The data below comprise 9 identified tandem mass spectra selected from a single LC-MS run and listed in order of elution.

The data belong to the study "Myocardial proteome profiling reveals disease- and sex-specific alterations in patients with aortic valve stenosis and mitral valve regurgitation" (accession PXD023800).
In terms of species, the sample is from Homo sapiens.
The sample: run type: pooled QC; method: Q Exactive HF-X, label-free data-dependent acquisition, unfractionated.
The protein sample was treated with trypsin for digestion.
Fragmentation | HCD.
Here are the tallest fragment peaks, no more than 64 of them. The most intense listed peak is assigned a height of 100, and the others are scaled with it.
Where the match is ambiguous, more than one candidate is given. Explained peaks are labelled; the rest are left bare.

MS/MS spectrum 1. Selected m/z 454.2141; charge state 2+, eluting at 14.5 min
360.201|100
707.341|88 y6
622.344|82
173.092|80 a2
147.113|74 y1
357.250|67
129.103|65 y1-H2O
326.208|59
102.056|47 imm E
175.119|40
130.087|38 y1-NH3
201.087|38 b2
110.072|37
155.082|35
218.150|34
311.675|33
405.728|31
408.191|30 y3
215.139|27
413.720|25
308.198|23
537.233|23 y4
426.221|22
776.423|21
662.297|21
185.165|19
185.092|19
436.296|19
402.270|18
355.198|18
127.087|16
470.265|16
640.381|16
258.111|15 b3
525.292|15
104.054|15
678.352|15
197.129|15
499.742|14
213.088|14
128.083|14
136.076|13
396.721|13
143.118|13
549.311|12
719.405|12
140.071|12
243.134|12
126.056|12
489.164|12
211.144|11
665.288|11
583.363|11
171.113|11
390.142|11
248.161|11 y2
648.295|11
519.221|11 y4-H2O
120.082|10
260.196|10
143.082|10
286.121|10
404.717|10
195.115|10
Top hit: AEGLEC(+57.02)TK
Confidence: 0.99
PTMs: carbamidomethylation on C6
Protein: von Willebrand factor (VWF, P04275)
Protein's organism: Homo sapiens

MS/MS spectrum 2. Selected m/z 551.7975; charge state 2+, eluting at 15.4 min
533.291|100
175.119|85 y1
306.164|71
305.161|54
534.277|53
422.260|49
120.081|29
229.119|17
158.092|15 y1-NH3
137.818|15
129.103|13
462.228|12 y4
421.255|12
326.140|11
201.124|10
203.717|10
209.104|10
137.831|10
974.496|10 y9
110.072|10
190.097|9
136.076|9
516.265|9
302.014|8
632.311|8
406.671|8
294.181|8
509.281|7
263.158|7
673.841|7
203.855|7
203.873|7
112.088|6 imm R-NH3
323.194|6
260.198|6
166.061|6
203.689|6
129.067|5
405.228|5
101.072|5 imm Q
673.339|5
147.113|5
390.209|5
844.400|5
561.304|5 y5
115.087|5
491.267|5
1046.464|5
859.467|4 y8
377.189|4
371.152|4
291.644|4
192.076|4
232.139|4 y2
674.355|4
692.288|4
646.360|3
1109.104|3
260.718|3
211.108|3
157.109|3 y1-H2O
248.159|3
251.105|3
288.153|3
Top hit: KDGQLVTEGR
Confidence: 0.99
PTMs: none
Protein: Obscurin (OBSCN, Q5VST9)
Protein's organism: Homo sapiens

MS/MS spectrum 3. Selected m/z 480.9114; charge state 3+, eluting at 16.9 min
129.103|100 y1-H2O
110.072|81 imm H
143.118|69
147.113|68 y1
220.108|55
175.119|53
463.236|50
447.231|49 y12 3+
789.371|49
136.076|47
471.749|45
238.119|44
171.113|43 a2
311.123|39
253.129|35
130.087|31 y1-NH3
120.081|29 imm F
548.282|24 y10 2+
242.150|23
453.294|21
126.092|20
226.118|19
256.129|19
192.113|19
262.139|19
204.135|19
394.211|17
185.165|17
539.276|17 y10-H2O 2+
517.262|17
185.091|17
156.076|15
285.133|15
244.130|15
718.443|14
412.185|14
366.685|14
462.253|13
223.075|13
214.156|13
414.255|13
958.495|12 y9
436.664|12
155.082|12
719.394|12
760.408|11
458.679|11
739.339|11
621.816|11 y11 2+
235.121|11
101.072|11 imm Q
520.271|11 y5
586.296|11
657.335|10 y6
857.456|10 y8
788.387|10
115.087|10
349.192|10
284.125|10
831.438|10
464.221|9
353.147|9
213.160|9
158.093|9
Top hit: TPFHTSLHQGTSK
Confidence: 0.99
PTMs: none
Protein: Dematin (DMTN, Q08495)
Protein's organism: Homo sapiens

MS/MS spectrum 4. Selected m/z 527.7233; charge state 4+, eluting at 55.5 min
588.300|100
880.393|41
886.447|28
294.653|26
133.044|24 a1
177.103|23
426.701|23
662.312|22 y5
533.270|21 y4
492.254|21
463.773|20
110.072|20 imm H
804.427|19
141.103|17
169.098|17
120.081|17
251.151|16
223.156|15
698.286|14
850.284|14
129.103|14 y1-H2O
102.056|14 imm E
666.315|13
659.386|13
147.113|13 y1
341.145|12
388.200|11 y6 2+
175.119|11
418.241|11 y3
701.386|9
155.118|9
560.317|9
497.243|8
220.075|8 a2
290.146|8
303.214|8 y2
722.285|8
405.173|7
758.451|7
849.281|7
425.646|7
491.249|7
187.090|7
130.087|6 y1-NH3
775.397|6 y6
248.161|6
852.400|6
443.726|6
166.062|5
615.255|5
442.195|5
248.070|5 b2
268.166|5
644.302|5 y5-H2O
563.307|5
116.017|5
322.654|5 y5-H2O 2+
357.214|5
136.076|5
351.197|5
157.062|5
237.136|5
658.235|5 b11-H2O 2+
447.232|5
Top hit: C(+57.02)SQEDHC(+57.02)LTSDLEDDRK
Confidence: 0.90
PTMs: carbamidomethylation on C1 and carbamidomethylation on C7
Protein: LIM and cysteine-rich domains protein 1 (LMCD1, Q9NZU5)
Protein's organism: Homo sapiens
Likely also present: GAPAVVISQGR (2+), giving y1 at 175.119 | y4 at 447.232 | y5 at 560.317 | y6 at 659.386 | y7 at 758.451

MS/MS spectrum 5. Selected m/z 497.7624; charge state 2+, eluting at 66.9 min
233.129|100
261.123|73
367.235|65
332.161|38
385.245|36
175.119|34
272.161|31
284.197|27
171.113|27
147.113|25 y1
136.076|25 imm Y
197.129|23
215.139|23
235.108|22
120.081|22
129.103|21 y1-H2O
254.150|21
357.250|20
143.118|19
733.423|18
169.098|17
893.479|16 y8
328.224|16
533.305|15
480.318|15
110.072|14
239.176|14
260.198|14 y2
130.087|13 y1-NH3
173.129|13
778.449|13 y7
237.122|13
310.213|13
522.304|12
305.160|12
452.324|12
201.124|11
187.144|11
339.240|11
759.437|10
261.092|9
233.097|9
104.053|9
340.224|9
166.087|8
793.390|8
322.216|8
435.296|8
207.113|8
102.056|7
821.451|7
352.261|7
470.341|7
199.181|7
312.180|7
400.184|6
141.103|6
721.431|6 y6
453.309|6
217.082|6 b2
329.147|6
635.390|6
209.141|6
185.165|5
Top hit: TDGGQYILK
Confidence: 0.90
PTMs: none
Protein: Titin (TTN, Q8WZ42)
Protein's organism: Homo sapiens

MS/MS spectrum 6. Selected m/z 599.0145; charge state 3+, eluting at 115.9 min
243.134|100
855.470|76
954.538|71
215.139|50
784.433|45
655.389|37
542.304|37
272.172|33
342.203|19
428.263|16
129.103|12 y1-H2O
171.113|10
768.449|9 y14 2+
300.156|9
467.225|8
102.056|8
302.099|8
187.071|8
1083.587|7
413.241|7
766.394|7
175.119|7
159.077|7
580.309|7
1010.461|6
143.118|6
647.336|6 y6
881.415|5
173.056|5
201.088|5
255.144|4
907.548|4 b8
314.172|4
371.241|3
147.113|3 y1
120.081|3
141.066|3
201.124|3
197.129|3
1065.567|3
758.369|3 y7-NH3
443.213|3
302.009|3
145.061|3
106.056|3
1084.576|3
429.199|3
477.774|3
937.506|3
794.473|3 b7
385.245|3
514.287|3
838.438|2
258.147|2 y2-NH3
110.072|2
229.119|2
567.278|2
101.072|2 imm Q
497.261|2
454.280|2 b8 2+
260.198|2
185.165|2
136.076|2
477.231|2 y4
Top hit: MKPRPIAILQGLSDQK
Confidence: 0.90
PTMs: none
Protein: Titin (TTN, Q8WZ42)
Protein's organism: Homo sapiens
Likely also present: LEVAELNGVPR (2+), giving y1 at 175.119 | b2 at 243.134 | y2 at 272.172 | b3 at 342.203 | y3 at 371.241 | b4 at 413.241 | y4 at 428.263 | y5 at 542.304 | y6 at 655.389 | y7 at 784.433 | y8 at 855.470 | y9 at 954.538 | y10 at 1083.587

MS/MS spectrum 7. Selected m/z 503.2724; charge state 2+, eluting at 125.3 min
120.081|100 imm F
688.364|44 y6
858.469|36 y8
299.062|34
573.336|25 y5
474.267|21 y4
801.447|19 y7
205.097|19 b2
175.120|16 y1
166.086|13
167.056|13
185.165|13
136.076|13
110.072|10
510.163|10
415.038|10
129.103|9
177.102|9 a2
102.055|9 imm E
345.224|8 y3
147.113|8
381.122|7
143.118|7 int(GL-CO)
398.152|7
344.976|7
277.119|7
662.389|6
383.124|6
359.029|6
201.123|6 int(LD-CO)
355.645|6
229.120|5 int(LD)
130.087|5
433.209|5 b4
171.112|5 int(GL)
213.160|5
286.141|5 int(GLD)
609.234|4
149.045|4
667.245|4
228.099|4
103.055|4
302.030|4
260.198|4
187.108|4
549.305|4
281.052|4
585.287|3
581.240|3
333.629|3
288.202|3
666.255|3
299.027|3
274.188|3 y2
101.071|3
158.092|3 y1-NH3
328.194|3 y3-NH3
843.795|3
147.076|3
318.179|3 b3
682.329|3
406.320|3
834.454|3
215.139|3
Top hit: FGLDVEAVR
Confidence: 0.99
PTMs: none
Protein: Spermatogenesis-associated protein 20 (SPATA20, Q8TB22)
Protein's organism: Homo sapiens

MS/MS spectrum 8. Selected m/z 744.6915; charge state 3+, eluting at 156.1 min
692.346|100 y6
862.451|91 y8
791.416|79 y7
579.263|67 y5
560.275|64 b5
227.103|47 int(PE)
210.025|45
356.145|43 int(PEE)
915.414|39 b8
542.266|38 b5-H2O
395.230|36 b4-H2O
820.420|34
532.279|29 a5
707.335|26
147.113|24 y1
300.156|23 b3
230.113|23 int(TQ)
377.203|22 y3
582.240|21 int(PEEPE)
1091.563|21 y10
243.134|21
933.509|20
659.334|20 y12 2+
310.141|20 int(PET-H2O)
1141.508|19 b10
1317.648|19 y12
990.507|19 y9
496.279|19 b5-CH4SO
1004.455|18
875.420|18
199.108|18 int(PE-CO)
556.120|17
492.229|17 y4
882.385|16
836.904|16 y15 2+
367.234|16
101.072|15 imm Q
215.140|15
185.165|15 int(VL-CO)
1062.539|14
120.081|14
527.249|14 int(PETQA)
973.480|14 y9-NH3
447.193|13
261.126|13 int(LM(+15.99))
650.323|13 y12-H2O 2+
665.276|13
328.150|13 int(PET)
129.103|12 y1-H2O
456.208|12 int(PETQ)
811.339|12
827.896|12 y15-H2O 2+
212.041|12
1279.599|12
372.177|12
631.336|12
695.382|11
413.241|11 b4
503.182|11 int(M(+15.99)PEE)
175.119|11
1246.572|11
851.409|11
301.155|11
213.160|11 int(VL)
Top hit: EGILM(+15.99)PEEPETQAVLSDTEK
Confidence: 0.99
PTMs: oxidation on M5
Protein: Titin (TTN, Q8WZ42)
Protein's organism: Homo sapiens

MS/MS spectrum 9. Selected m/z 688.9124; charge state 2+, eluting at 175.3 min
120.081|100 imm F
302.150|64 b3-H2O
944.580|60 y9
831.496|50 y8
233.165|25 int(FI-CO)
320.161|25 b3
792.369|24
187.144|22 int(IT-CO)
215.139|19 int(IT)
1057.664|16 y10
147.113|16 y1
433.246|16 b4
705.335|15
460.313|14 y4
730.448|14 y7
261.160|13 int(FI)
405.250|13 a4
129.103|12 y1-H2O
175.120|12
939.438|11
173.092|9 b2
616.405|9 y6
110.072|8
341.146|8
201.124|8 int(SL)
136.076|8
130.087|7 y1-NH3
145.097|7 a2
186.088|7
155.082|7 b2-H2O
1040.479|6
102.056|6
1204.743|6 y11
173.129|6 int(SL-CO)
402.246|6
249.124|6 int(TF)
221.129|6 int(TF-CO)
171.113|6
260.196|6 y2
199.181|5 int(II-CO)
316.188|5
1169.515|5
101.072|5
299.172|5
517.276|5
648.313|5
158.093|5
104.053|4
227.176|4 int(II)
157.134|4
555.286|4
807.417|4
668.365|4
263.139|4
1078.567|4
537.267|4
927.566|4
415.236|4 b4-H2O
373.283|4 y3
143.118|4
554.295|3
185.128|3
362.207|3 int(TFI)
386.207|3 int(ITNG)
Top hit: ATFIITNGVSLLK
Confidence: 0.99
PTMs: none
Protein: Protein unc-45 homolog B (UNC45B, Q8IWX7)
Protein's organism: Homo sapiens